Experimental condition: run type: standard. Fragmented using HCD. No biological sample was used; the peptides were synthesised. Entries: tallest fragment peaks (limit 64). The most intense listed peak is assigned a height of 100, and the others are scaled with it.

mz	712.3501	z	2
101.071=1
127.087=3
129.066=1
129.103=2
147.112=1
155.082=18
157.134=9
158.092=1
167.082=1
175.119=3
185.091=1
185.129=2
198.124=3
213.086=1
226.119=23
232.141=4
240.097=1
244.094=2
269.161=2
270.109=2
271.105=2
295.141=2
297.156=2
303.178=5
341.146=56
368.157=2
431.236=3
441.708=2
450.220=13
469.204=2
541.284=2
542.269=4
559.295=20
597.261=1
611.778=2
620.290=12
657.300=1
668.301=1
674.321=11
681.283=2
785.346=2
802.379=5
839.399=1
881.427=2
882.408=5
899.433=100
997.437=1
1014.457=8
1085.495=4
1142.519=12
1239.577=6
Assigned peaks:
175.119  y1 +R
232.141  y2 +G
303.178  y3 +A
431.236  y4 +Q
559.295  y5 +Q
674.321  y6 +D
802.379  y7 +Q
899.433  y8 +P
450.220  y8^2
1014.457  y9 +D
1085.495  y10 +A
1142.519  y11 +G
1239.577  y12 +P
620.290  y12^2
185.129  b2 +AL
158.092  y1-NH3
542.269  y5-NH3
657.300  y6-NH3
881.427  y8-H2O
882.408  y8-NH3
441.708  y8-NH3^2
997.437  y9-NH3
611.778  y12-NH3^2
157.134  a2
127.087  int. PG-CO
129.066  int. GA
155.082  int. PG
185.091  int. DP-CO
198.124  int. PQ-CO
213.086  int. DP
226.119  int. PQ
244.094  int. QD
341.146  int. DPQ
469.204  int. PQDQ
597.261  int. PQDQQ
668.301  int. PQDQQA
101.071  imm(Q)
Interpretation: ALPGADPQDQQAGR (prob. 0.99)
Error: +0.3 ppm; Explained intensity: 94%; Bond coverage: 12 of 13; Observed mass: 1422.686 Da; Residues the ladder does not order: A1-L2